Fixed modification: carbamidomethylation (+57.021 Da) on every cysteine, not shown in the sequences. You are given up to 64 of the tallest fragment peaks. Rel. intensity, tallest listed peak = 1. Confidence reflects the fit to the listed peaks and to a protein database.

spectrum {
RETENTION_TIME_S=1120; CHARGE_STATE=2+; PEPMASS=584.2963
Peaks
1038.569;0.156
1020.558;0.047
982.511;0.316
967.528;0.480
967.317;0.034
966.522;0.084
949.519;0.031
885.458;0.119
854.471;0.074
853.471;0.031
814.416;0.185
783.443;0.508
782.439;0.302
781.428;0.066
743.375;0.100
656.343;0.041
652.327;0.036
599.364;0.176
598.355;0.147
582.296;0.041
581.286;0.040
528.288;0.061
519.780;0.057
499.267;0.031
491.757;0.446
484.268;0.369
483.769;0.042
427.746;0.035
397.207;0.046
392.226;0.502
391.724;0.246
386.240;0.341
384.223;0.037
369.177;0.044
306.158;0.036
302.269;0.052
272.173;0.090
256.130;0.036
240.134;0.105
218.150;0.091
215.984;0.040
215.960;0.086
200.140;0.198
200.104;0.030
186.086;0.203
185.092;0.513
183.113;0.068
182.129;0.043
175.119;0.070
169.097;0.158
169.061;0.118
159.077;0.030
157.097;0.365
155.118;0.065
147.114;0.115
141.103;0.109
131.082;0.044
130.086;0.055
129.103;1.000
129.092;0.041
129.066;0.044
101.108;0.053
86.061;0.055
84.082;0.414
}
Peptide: GQPAASQQQPR
Match confidence: high, 99%
Formula: C47H78N18O17 | Mass error: -1.0 ppm | Share of listed intensity explained: 18% | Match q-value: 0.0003 | Source protein: Uncharacterized protein (Esi_0044_0044, D8LNB8) | Organism: Ectocarpus siliculosus | Neutral mass: 1166.578 Da
Peaks accounted for: y1+ = 175.12; y2+ = 272.17; y4+ = 528.29; y5+ = 656.34; y6+ = 743.38; y7+ = 814.42; y8+ = 885.46; y9+ = 982.51; y9++ = 491.76; b2+ = 186.09; b2-NH3+ = 169.06

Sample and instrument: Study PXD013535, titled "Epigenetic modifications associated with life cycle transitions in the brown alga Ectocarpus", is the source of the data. Organism(s): Ectocarpus siliculosus. Sample conditions: strain: Ec32; material: histones from isolated nuclei; extract: acid-extracted histones, SDS-PAGE gel band, protease digest. Protease: trypsin. Acquisition details: instrument Q Exactive HF-X, fragmentation HCD.